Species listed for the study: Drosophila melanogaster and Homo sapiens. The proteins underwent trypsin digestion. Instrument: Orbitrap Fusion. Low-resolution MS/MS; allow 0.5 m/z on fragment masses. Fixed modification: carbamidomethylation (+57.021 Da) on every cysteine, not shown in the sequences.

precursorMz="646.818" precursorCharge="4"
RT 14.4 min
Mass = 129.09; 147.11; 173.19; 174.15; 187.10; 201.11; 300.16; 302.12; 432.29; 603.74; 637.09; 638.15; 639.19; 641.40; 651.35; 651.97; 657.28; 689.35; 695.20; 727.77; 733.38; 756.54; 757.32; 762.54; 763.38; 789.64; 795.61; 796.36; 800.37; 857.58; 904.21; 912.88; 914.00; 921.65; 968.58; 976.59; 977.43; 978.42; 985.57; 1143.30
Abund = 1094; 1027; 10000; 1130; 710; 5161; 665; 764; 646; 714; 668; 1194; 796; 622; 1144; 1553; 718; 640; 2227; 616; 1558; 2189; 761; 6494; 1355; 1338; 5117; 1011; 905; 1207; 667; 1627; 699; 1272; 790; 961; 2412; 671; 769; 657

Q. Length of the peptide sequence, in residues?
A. 22 residues long.

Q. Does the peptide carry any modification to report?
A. No modification to report.

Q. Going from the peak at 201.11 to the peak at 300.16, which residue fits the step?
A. Subtraction gives 99.05, which matches the residue mass of valine (V) (99.07).

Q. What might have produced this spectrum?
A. SLVSDIQQNHNEELNSHQHQVK
Assignment confidence: near certain
Alternative assignments: -

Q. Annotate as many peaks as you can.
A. [(173.19, "a(2)"), (762.54, "y(19) 3+"), (201.11, "b(2)"), (795.61, "y(20) 3+ or b(14)-H2O 2+"), (977.43, "y(8)"), (695.20, "y(17) 3+"), (756.54, "y(19)-H2O 3+"), (912.88, "y(15)-NH3 2+ or y(15)-H2O 2+"), (733.38, "y(18) 3+"), (921.65, "y(15) 2+"), (857.58, "y(14) 2+"), (129.09, "y(1)-H2O"), (147.11, "y(1)"), (976.59, "y(16)-H2O 2+"), (800.37, "y(13) 2+"), (968.58, "b(9)-NH3"), (978.42, "y(8) M+1"), (300.16, "b(3)"), (1143.30, "y(19) 2+"), (432.29, "y(7) 2+")]

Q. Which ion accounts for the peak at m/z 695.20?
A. The ion y(17) 3+ accounts for m/z 695.20: the last 17 residues (IQQNHNEELNSHQHQVK), charge 3+.

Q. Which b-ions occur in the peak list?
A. b2 and b3.